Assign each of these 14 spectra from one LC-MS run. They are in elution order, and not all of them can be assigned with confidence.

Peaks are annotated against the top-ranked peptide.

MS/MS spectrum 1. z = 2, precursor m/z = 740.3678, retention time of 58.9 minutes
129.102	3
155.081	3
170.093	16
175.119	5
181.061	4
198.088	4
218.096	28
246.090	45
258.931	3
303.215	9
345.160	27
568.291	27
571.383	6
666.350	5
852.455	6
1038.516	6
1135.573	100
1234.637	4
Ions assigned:
175.119	y1
303.215	y2
666.350	y5
852.455	y7
1038.516	y9
1135.573	y10
568.291	y10^2+
1234.637	y11
246.090	b2
345.160	b3
218.096	a2
155.081	int PG
Call: NMVPGESVYGE[Methyl]KR
Posterior probability: 0.85
Alternative assignments: none

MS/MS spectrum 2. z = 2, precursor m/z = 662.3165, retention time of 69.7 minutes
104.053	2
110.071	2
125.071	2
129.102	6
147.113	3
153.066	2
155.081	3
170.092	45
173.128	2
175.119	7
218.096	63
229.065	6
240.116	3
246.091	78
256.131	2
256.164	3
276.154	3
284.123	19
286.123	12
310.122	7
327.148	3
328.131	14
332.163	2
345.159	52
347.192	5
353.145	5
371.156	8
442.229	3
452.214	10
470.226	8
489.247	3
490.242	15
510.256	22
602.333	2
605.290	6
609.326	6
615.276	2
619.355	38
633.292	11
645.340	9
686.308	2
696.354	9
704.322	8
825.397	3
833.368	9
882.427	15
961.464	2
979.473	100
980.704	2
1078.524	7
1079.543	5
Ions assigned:
147.113	y1
347.192	y3
510.256	y4
609.326	y5
696.354	y6
825.397	y7
882.427	y8
979.473	y9
490.242	y9^2+
605.290	y11^2+
246.091	b2
345.159	b3
129.102	y1-H2O
961.464	y9-H2O
229.065	b2-NH3
327.148	b3-H2O
328.131	b3-NH3
218.096	a2
155.081	int PG
284.123	int PGE
371.156	int PGES
470.226	int PGESV
633.292	int PGESVY
104.053	M immonium
Call: NMVPGESVYGE[Methyl]K
Posterior probability: 0.75
Alternative assignments: none

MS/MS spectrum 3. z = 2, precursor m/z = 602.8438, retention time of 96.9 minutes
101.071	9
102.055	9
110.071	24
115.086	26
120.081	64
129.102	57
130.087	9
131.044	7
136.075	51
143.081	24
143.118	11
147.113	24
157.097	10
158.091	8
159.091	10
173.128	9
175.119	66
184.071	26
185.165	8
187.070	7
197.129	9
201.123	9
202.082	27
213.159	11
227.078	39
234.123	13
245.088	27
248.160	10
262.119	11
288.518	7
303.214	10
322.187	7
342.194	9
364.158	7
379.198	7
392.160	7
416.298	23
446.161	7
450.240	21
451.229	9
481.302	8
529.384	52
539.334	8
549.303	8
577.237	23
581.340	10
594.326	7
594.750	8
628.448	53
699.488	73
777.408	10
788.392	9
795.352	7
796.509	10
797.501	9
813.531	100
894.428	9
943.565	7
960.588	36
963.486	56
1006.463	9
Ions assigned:
175.119	y1
303.214	y2
416.298	y3
529.384	y4
628.448	y5
699.488	y6
813.531	y7
131.044	b1
245.088	b2
392.160	b3
577.237	b5
158.091	y1-NH3
796.509	y7-NH3
943.565	y8-NH3
227.078	b2-H2O
364.158	a3
594.326	parent-NH3^2+
185.165	int VI-CO
213.159	int VI
234.123	int NF-CO
262.119	int NF
120.081	F immonium
Call: [Carbamyl]-SNFNAVILKR
Posterior probability: 0.90
Alternative assignments: none

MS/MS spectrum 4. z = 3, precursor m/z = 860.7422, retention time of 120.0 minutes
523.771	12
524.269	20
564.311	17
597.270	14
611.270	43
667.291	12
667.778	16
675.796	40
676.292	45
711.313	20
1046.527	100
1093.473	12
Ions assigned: no ion series assigned
Call: none found

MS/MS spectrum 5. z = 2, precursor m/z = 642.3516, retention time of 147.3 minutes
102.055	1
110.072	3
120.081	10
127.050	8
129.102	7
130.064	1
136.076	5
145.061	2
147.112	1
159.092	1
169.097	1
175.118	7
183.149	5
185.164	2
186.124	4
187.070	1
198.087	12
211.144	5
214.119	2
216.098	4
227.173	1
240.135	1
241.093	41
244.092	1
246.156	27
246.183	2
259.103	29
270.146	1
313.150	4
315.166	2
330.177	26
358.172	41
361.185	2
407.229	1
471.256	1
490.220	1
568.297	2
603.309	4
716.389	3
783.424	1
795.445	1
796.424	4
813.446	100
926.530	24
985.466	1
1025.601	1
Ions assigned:
175.118	y1
246.156	y2
361.185	y3
490.220	y4
603.309	y5
716.389	y6
813.446	y7
407.229	y7^2+
926.530	y8
1025.601	y9
145.061	b1
259.103	b2
358.172	b3
471.256	b4
796.424	y7-NH3
241.093	b2-H2O
330.177	a3
183.149	int IP-CO
186.124	int NV-CO
187.070	int DA
211.144	int IP
214.119	int NV
227.173	int II
568.297	int PIIED
102.055	E immonium
Call: [Carbamyl]-TNVIPIIEDAR
Posterior probability: 0.90
Alternative assignments: none

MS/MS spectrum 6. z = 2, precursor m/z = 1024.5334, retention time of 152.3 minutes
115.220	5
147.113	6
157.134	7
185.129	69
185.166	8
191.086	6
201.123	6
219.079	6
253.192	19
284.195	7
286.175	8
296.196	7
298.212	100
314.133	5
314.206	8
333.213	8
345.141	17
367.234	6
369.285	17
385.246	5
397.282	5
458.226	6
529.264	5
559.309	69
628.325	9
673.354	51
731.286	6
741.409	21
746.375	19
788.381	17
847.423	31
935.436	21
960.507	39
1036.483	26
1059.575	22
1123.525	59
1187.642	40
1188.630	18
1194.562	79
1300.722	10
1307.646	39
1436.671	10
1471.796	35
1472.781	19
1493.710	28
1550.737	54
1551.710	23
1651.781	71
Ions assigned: no ion series assigned
Call: unassigned

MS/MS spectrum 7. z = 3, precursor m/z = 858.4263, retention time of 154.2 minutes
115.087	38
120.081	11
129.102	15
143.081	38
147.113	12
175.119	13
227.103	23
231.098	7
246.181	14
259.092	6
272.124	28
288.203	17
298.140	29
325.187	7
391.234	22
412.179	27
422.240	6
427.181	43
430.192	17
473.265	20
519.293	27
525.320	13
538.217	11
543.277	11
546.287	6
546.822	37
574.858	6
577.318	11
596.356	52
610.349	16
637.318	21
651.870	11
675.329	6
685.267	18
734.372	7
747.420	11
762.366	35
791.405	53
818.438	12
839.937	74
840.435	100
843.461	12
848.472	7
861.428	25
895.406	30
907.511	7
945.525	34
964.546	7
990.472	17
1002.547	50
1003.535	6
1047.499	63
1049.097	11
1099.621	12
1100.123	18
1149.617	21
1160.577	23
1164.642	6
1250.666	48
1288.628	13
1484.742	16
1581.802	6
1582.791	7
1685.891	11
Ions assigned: no ion series assigned
Call: no confident match

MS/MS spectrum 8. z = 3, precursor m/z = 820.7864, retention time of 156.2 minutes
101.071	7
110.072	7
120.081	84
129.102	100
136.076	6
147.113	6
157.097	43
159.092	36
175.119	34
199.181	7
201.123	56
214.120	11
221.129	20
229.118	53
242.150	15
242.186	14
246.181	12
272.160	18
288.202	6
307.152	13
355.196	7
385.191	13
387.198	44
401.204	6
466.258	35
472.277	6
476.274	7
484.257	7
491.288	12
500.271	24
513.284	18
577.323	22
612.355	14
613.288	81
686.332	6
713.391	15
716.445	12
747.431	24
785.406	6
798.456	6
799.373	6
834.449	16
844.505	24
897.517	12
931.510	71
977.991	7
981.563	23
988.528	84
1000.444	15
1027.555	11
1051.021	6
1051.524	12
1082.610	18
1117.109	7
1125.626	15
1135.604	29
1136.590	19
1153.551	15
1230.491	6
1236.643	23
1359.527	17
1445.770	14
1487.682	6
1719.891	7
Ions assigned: no ion series assigned
Call: unassigned

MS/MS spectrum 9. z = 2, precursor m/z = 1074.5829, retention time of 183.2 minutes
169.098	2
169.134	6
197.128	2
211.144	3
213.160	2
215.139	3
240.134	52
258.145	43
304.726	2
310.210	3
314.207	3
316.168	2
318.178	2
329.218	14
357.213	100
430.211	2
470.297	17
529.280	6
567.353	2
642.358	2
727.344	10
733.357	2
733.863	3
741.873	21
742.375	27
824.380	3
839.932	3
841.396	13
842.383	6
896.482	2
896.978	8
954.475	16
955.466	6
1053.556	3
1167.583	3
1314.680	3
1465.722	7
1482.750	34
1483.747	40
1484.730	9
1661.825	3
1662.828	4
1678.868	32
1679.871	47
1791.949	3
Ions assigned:
318.178	y3
727.344	y8
841.396	y9
954.475	y10
1053.556	y11
1167.583	y12
1314.680	y13
1482.750	y15
741.873	y15^2+
1678.868	y17
839.932	y17^2+
1791.949	y18
896.482	y18^2+
258.145	b2
357.213	b3
470.297	b4
567.353	b5
824.380	y9-NH3
1465.722	y15-NH3
733.357	y15-NH3^2+
1661.825	y17-NH3
240.134	b2-H2O
329.218	a3
169.098	int PA
169.134	int PV-CO
197.128	int PV
211.144	int LP
213.160	int LV
310.210	int VLP
316.168	int PAF
430.211	int PAFN
529.280	int PAFNV
642.358	int PAFNVI
733.863	y15-NH3^2+ M+1
742.375	y15^2+ M+1
1483.747	y15 M+1
1662.828	y17-NH3 M+1
1679.871	y17 M+1
Call: [Carbamyl]-TLVLPVPAFNVINGGSHAGNK
Posterior probability: 0.90
Alternative assignments: none

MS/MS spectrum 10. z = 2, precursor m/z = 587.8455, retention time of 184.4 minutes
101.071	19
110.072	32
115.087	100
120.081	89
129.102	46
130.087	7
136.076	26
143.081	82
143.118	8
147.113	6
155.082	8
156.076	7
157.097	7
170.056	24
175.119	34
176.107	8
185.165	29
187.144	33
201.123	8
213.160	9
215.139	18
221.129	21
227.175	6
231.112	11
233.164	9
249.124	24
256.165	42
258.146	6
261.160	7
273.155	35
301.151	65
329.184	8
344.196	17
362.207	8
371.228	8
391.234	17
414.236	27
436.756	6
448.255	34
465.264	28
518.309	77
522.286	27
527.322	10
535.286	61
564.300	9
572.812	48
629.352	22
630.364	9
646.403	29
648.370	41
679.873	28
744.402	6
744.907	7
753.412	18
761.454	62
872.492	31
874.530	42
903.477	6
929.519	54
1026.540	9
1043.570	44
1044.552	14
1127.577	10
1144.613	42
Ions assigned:
147.113	y1
391.234	y3
448.255	y4
648.370	y6
761.454	y7
874.530	y8
301.151	b3
414.236	b4
527.322	b5
129.102	y1-H2O
130.087	y1-NH3
630.364	y6-H2O
170.056	b2-H2O
273.155	a3
258.146	int VTG
371.228	int LVTG
120.081	F immonium
Call: [Carbamyl]-SGLLLVTGPFK
Posterior probability: 0.90
Alternative assignments: none

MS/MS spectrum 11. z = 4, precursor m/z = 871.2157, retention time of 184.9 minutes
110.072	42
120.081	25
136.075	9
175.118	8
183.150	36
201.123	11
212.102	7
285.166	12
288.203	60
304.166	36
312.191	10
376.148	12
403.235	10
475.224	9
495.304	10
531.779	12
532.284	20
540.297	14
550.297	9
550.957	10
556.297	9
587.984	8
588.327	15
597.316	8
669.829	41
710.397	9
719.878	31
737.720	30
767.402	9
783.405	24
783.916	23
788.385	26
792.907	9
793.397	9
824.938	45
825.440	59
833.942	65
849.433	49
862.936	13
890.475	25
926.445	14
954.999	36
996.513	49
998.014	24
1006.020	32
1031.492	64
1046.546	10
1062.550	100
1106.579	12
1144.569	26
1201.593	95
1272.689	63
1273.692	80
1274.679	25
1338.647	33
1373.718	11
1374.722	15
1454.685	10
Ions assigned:
588.327	y5
1062.550	y9
531.779	y9^2+
1272.689	y11
1373.718	y12
285.166	b2
783.405	b15^2+
833.942	b16^2+
556.297	b16^3+
890.475	b17^2+
954.999	b18^2+
824.938	b16-H2O^2+
825.440	b16-NH3^2+
996.513	b19-H2O^2+
1046.546	b20-NH3^2+
312.191	int TPI
376.148	int PYD
120.081	F immonium
136.075	Y immonium
1273.692	y11 M+1
1374.722	y12 M+1
Call: RQPVGPKPGFMVE[Methyl]GATLETVTPIPYDVVNDLK
Posterior probability: 0.20
Alternative assignments: R[Methyl]QPVGPKPGFMVEGATLETVTPIPYDVVNDLK, 0.15; RQPVGPK[Methyl]PGFMVEGATLETVTPIPYDVVNDLK, 0.05
The fragments leave the site open.

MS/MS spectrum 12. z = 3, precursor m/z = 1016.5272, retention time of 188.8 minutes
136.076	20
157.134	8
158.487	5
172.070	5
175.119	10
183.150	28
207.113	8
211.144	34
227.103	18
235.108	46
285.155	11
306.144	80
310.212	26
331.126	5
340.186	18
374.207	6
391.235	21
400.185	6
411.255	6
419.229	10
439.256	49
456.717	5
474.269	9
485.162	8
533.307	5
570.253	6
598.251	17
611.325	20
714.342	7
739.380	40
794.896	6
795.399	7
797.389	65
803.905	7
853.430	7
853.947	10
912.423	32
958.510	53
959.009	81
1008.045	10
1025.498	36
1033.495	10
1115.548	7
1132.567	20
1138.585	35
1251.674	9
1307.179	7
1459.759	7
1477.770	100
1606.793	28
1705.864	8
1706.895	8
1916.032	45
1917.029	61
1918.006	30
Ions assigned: no ion series assigned
Call: no reliable match

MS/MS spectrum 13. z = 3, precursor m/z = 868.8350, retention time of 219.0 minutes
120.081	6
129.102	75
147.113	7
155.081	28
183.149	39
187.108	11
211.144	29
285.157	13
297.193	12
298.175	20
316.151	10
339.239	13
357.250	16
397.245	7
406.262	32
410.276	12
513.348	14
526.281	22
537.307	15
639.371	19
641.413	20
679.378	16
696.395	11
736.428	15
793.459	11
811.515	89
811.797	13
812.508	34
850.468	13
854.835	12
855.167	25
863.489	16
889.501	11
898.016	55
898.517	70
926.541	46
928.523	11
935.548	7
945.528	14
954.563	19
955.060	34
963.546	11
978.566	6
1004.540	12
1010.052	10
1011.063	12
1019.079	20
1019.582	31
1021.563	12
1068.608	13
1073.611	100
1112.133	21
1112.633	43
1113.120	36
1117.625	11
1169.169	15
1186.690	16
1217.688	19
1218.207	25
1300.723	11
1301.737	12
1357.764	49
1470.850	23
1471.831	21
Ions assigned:
147.113	y1
357.250	y3
513.348	y4
641.413	y5
811.515	y7
406.262	y7^2+
926.541	y8
1073.611	y9
537.307	y9^2+
1186.690	y10
1300.723	y11
1357.764	y12
679.378	y12^2+
1470.850	y13
898.016	y17^2+
954.563	y18^2+
1019.079	y19^2+
1068.608	y20^2+
1112.133	y21^2+
811.797	y23^3+
1021.563	b10
129.102	y1-H2O
339.239	y3-H2O
889.501	y17-NH3^2+
793.459	b7-NH3
850.468	b8-NH3
1004.540	b10-NH3
1117.625	b11-NH3
155.081	int GP
183.149	int PL-CO
187.108	int SV
211.144	int PL
285.157	int LGN
298.175	int PLS
316.151	int SVE
397.245	int PLSV
639.371	int PLSVEL
120.081	F immonium
898.517	y17^2+ M+1
955.060	y18^2+ M+1
1019.582	y19^2+ M+1
1112.633	y21^2+ M+1
1301.737	y11 M+1
Call: [Carbamyl]-KPLSVELGPGILGNIFDGIQRPLK
Posterior probability: 0.70
Alternative assignments: none

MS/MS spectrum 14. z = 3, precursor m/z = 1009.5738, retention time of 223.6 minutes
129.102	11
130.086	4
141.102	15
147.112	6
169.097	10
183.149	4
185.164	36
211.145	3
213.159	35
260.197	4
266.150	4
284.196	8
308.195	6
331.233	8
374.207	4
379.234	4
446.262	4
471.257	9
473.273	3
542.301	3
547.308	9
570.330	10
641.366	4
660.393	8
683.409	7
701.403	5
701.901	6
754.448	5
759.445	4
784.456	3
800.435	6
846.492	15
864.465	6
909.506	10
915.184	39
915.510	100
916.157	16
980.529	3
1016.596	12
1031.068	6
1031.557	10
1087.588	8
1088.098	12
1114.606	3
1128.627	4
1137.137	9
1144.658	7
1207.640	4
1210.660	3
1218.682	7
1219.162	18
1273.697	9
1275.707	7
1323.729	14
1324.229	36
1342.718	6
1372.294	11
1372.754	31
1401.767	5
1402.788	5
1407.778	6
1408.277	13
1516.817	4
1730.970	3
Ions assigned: no ion series assigned
Call: not identified

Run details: Peptides were generated by digestion with trypsin. Acquisition instrument: Q Exactive.